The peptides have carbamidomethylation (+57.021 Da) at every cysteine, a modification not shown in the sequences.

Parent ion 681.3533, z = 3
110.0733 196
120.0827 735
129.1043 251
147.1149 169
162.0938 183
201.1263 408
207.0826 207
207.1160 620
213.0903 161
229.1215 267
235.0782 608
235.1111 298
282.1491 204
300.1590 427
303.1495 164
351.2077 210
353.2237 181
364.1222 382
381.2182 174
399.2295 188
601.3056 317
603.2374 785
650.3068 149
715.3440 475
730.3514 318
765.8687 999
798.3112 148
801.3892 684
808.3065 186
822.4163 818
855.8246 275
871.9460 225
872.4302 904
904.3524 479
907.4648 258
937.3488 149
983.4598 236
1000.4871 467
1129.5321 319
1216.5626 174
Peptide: EVAVITGGNGGGRPDMAQAGGK, highly likely, 90%
Elemental formula: C83H140N28O30S
Monoisotopic mass: 2041.0011 Da
Precursor error: +18.1 ppm
Matched intensity: 34%
Bond coverage: 6 of 21
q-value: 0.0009
From protein: Alanine--tRNA ligase (alaS, A0A1D2KAI1)
Organism: Brochothrix thermosphacta
Measured neutral mass: 2041.038 Da
Residues the ladder does not order: E1-V2, G7-G21
Fragment annotation:
110.0733 196 unknown
120.0827 735 unknown
129.1043 251 y_1-H2O
147.1149 169 y_1
162.0938 183 unknown
201.1263 408 a_2
207.0826 207 unknown
207.1160 620 unknown
213.0903 161 unknown
229.1215 267 b_2
235.0782 608 unknown
235.1111 298 unknown
282.1491 204 b_3-H2O
300.1590 427 b_3
303.1495 164 unknown
351.2077 210 unknown
353.2237 181 unknown
364.1222 382 unknown
381.2182 174 b_4-H2O
399.2295 188 b_4
601.3056 317 unknown
603.2374 785 unknown
650.3068 149 unknown
715.3440 475 y_16++
730.3514 318 unknown
765.8687 999 y_17++
798.3112 148 unknown
801.3892 684 unknown
808.3065 186 unknown
822.4163 818 y_18++
855.8246 275 unknown
871.9460 225 y_19++
872.4302 904 unknown
904.3524 479 unknown
907.4648 258 y_20++
937.3488 149 unknown
983.4598 236 unknown
1000.4871 467 unknown
1129.5321 319 unknown
1216.5626 174 unknown
Probably mixed in: M(+15.99)SEQAAESYGFK/2 at m/z 682.31, with b_2 235.0782, y_3 351.2077, b_3 364.1222, y_5 601.3056, y_6 730.3514, y_7 801.3892, y_8 872.4302, y_9 1000.4871, y_10 1129.5321, y_11 1216.5626

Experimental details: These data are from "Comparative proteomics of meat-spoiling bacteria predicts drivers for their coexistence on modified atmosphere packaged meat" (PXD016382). Conditions of this sample: material: bacterial cells; medium: meat simulation medium; time: exponential growth phase. Protease for the digest: trypsin. Instrument: Q Exactive HF-X, HCD.